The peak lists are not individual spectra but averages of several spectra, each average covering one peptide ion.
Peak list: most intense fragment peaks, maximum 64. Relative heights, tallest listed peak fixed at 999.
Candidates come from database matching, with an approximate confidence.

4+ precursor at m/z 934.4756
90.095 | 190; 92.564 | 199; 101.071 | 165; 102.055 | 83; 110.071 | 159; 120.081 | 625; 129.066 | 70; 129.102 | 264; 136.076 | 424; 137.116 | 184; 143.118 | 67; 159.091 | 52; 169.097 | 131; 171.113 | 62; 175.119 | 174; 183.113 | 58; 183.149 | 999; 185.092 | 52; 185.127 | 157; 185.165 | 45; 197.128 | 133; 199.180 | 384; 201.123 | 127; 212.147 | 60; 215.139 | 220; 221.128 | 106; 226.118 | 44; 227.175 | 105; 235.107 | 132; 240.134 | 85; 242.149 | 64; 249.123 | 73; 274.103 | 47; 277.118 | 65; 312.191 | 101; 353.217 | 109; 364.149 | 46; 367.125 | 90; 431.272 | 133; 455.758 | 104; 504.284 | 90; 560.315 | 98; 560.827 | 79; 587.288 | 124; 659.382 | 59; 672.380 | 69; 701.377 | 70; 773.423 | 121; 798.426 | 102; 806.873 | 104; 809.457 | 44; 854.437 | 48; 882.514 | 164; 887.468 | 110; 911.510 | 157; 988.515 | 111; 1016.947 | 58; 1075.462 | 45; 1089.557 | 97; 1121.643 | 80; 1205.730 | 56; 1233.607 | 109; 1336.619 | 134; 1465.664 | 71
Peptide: LIPITSQNRIPLLQN(+0.98)GTFDFECGSTTNNVERQK
Conf.: 0.75
Competing matches: LIPITSQN(+0.98)RIPLLQNGTFDFECGSTTNNVERQK (confidence 0.15)
Protein match: Glutamate/aspartate import solute-binding protein (gltI, P37902); Protein positions: 90-122
Interpreted peaks for the leading candidate: 431.272 y3 | 560.315 y4 | 659.382 y5 | 773.423 y6 | 887.468 y7 | 988.515 y8 | 1089.557 y9 | 1233.607 y11 | 1336.619 y12 | 1465.664 y13 | 806.873 y14++ | 1016.947 y18++ | 227.175 b2 | 129.102 y1-H2O | 199.180 a2 | 274.103 int. N(+0.98)GT | 312.191 int. PIT | 364.149 int. TFD | 101.071 Q immonium | 102.055 E immonium | 120.081 F immonium

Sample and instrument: Organism: Escherichia coli. Precursor fragmentation: HCD.